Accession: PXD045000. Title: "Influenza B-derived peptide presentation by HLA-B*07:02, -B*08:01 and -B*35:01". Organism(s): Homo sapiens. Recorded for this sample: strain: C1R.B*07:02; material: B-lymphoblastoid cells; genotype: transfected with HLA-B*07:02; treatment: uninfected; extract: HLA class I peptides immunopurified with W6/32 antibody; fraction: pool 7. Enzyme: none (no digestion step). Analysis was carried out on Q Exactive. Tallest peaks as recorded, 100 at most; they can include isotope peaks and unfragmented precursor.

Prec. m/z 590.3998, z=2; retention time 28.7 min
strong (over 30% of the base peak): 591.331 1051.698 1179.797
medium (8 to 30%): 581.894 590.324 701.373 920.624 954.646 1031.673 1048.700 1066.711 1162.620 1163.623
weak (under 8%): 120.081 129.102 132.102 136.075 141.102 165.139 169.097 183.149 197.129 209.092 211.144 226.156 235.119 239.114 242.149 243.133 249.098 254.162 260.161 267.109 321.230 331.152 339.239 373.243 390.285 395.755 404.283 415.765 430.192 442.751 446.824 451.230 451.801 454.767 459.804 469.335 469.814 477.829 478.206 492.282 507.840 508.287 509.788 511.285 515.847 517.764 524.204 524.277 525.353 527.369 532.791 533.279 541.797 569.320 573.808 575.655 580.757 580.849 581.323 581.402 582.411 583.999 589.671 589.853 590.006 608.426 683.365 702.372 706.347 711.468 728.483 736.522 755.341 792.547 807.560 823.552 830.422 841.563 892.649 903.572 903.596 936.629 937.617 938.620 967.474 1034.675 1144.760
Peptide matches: {"KPLLRKAIQI": "firm"}
Formula: C55H102N16O12
Calculated mass: 1178.7863 Da
Mass error: -1.1 ppm
Protein: MAU2 chromatid cohesion factor homolog (MAU2, Q9Y6X3)
Assignments:
132.10: y1
183.15: PL-CO internal
211.14: PL internal
226.16: b2
242.15: y2-H2O
243.13: y2-NH3
260.16: y2
321.23: b3-H2O
339.24: b3
373.24: y3
404.28: b7 2+
477.83: y8 2+
515.85: b9-H2O 2+
581.40: precursor-H2O 2+
581.89: precursor-NH3 2+
608.43: b5
728.48: y6
736.52: b6
807.56: b7
841.56: y7
937.62: y8-NH3
938.62: y8-NH3 iso1
954.65: y8
1031.67: b9-NH3
1034.68: y9-NH3
1048.70: b9
1051.70: y9
1179.80: precursor